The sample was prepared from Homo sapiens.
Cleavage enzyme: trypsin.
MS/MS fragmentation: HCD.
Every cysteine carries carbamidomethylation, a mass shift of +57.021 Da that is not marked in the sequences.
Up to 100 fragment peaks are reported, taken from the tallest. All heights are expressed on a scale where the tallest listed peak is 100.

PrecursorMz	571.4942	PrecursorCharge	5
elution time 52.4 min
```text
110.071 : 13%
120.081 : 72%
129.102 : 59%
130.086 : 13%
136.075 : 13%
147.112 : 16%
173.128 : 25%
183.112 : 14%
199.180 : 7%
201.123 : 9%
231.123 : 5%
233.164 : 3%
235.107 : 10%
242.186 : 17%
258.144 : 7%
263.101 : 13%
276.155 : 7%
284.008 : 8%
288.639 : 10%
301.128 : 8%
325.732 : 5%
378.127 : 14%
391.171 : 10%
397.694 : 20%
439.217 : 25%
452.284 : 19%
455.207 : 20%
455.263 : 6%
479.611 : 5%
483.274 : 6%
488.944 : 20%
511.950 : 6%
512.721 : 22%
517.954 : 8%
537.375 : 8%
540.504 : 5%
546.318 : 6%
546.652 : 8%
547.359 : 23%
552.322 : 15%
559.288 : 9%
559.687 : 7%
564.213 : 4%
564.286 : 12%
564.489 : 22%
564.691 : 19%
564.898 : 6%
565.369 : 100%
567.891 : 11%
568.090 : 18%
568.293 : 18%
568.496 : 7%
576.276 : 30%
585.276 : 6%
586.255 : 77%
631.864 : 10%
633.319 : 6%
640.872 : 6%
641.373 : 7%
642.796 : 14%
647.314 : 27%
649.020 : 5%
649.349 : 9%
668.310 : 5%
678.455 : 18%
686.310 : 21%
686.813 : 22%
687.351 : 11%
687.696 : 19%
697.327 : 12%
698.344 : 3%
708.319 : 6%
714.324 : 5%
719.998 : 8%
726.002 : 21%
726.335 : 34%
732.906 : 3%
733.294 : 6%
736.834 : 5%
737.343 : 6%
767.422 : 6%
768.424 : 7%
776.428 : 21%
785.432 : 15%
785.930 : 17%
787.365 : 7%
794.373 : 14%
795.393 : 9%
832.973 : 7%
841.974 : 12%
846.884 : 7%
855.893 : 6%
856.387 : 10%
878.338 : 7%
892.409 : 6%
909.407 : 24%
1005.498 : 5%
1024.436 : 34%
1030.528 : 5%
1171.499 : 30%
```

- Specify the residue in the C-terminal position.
  Lysine, K.

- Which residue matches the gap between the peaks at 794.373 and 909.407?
  For a gap of 115.034, the match is aspartate (D), with residue mass 115.027.

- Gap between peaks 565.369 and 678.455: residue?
  The residue matching the gap of 113.086 is leucine or isoleucine (L/I), residue mass 113.084.

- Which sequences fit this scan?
  [Gln->pyro-Glu]-QVLKIISSYKHTTSIFDDFAHYEK
Assignment confidence: very strong, 99%
Also possible: n/a

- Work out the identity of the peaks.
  {"imm. H": 110.071, "imm. F": 120.081, "y1-H2O": 129.102, "y1-NH3": 130.086, "imm. Y": 136.075, "y1": 147.112, "internal IS-CO": 173.128, "a2": 183.112, "internal IS": 201.123, "internal FD-CO": 235.107, "internal LK": 242.186, "y2-H2O": 258.144, "internal FD": 263.101, "y2": 276.155, "y4^2": 288.639, "internal HY": 301.128, "internal FDD": 378.127, "y9^3": 391.171, "y6^2": 397.694, "y3": 439.217, "b4": 452.284, "y7^2": 455.207, "y8^2": 512.721, "a5": 537.375, "b5-H2O": 547.359, "b5": 565.369, "precursor-H2O^5": 567.891, "precursor-NH3^5": 568.090, "precursor-NH3^5 iso1": 568.293, "precursor-NH3^5 iso2": 568.496, "y4": 576.276, "y9^2": 586.255, "b11-H2O^2": 631.864, "b11^2": 640.872, "b11^2 iso1": 641.373, "y10^2": 642.796, "y5": 647.314, "b17^3": 649.020, "b17^3 iso1": 649.349, "b6": 678.455, "y11^2": 686.310, "y11^2 iso1": 686.813, "b18^3": 687.351, "y18^3": 726.002, "y18^3 iso1": 726.335, "b13-H2O^2": 732.906, "y12^2": 736.834, "b14-H2O^2": 776.428, "b14^2": 785.432, "b14^2 iso1": 785.930, "y13^2": 787.365, "y6": 794.373, "b15-H2O^2": 832.973, "b15^2": 841.974, "y14-H2O^2": 846.884, "y14^2": 855.893, "y7": 909.407, "y8": 1024.436, "b18^2": 1030.528, "y9": 1171.499}

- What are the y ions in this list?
  y1, y2, y3, y4, y5, y6, y7, y8, y9, y10, y11, y12, y13, y14 and y18.

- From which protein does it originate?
  YTH domain-containing family protein 1 (YTHDF1, Q9BYJ9), residues 518 to 541.